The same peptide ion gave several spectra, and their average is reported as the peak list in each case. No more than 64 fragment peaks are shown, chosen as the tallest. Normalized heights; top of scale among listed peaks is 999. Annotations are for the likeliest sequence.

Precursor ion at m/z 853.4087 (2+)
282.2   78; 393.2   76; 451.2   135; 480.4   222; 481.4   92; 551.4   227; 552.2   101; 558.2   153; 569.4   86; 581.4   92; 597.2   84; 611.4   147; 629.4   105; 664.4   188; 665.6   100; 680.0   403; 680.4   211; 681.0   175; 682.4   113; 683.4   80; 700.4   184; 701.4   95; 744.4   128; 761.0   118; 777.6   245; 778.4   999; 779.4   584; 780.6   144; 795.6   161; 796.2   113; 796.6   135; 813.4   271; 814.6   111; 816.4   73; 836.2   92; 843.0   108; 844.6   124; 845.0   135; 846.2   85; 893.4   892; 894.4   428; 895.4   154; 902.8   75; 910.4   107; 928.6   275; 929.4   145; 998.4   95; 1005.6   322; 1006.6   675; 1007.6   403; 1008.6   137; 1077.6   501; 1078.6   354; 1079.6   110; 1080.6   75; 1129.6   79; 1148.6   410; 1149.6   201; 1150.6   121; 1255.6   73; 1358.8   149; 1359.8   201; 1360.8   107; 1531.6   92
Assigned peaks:
451.2: y3
558.2: b5
611.4: b6-H2O
629.4: b6
664.4: y5-NH3
665.6: y5-NH3 M+1
680.0: y12²⁺
682.4: b7-H2O
700.4: b7
701.4: b7 M+1
744.4: y13²⁺
778.4: y6
779.4: y6 M+1
813.4: b8
814.6: b8 M+1
844.6: precursor-H2O²⁺
893.4: y7
894.4: y7 M+1
910.4: b9-H2O
928.6: b9
929.4: b9 M+1
1006.6: y8
1007.6: y8 M+1
1077.6: y9
1078.6: y9 M+1
1148.6: y10
1149.6: y10 M+1
1255.6: b12
1358.8: y12
1531.6: b14
ID: MSEPIAALDPTEFER 99%
Modified residues: none
Chemical formula: C74H116N18O26S
Calculated monoisotopic mass: 1704.8029 Da
Share of listed intensity explained: 66%
Bonds covered: 9 of 14
Residues the ladder does not order: M1-S2, P4-I5, P10-E12, F13-E14

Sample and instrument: The sample material stems from Danio rerio. The fragmentation method was CID. MS2 resolution: low (0.5 m/z tolerance).